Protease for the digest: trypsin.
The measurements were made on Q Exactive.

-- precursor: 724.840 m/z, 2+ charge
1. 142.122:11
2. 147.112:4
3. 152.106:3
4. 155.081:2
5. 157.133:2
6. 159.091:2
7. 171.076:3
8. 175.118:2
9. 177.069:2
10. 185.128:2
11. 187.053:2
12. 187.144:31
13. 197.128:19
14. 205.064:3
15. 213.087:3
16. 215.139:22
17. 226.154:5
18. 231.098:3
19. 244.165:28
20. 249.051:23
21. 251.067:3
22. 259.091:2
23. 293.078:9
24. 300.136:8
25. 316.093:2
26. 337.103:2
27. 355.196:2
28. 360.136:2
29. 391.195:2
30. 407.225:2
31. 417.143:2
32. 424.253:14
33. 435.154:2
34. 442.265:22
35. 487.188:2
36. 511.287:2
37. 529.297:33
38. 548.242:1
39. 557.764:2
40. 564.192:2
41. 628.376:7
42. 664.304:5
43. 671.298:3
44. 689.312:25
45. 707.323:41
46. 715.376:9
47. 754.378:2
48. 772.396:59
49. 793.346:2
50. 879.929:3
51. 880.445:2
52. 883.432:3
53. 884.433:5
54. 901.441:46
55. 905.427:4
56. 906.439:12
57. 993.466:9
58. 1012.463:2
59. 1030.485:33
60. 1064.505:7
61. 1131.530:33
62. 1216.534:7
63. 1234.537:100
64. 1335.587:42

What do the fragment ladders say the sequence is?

Converting the precursor at m/z 724.840 (2+) to neutral mass gives 1447.665 Da.

y series from the C-terminal end, starting value H2O + H+ (19.018):
y1 147.112: +128.094 = K
y2 244.165: +97.053 = P
y4 442.265: +198.100 = a gap consistent with P + T
y5 529.297: +87.032 = S
y6 715.376: +186.079 = W
y7 772.396: +57.020 = G
y8 901.441: +129.045 = E
y9 1030.485: +129.044 = E
y10 1131.530: +101.045 = T
y11 1234.537: +103.007 = C
y12 1335.587: +101.050 = T
Delta (MH+ - last y): 113.09 = L/I

From the N-terminus, the b series, with one proton (1.007) as its origin:
b2 215.139: +214.132 = a gap consistent with L/I + T
b? 548.242: +333.103 = a gap consistent with M(+15.99) + W

Result: LTCTEEGWS(198.100 Da)PK, incomplete where a mass is shown. Mass does not tell L from I, so L stands for either.

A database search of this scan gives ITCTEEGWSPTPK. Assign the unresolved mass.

Gap 198.100 -> PT (198.100)
The whole peptide comes to 1447.665 Da, against 1447.665 measured.

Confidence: secure
Peaks accounted for: 147.11 y1; 159.09 imm(W); 177.07 int TC-CO; 187.05 int TC-H2O; 187.14 a2; 197.13 b2-H2O; 205.06 int TC; 213.09 int TE-H2O; 215.14 b2; 226.15 y2-H2O; 231.10 int TE; 244.17 y2; 259.09 int EE; 300.14 b3-H2O; 424.25 y4-H2O; 435.15 int TCTE; 442.27 y4; 511.29 y5-H2O; 529.30 y5; 548.24 b5; 715.38 y6; 772.40 y7; 883.43 y8-H2O; 901.44 y8; 1012.46 y9-H2O; 1030.49 y9; 1131.53 y10; 1216.53 y11-H2O; 1234.54 y11; 1335.59 y12